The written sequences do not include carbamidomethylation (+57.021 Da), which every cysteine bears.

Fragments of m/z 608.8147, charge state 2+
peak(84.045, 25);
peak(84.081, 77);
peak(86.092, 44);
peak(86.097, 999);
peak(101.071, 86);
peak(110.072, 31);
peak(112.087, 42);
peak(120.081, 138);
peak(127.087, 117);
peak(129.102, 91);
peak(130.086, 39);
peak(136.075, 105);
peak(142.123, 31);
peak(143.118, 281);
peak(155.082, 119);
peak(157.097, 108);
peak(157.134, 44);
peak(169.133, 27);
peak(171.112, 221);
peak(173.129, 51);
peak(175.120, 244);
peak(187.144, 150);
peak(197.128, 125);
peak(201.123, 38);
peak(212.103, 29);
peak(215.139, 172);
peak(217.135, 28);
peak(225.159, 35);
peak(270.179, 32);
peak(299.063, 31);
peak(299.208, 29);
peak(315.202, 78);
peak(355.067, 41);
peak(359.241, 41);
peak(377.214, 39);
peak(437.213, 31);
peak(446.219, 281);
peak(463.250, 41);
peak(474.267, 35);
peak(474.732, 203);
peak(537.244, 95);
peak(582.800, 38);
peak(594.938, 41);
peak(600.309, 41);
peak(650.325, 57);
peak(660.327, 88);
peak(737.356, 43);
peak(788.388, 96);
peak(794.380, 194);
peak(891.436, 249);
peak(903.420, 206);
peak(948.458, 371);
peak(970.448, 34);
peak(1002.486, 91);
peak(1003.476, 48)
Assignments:
175.120: y1 +R
359.241: y3 +AL
474.267: y4 +D
660.327: y6 +AD
788.388: y7 +Q
903.420: y8 +D
1002.486: y9 +V
215.139: b2 +LT
197.128: b2-H2O
187.144: a2
84.045: imm Q-NH3
86.097: imm L/I
101.071: imm Q
112.087: imm R-NH3
ID: LTVDQADDALR - 99%
Chemical formula: C50H85N15O20
Calculated mass: 1215.6095 Da
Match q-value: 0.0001
Source protein: Patatin family phospholipase domain protein (CCNA_03602, A0A0H3CCM4)
Protein positions: 48-58
Precursor neutral mass: 1215.615 Da

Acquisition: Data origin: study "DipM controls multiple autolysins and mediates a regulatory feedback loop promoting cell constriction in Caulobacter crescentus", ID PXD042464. The sample comes from Caulobacter vibrioides. Formaldehyde-crosslinked cells grown in M2G with xylose were lysed (French press, Triton X-100), anti-FLAG magnetic bead pull-down, on-bead trypsin digestion, C18 cleanup, LC-MS/MS on Q Exactive Plus. Enzyme: trypsin. Fragmentation was carried out by HCD, with Q Exactive Plus as the instrument.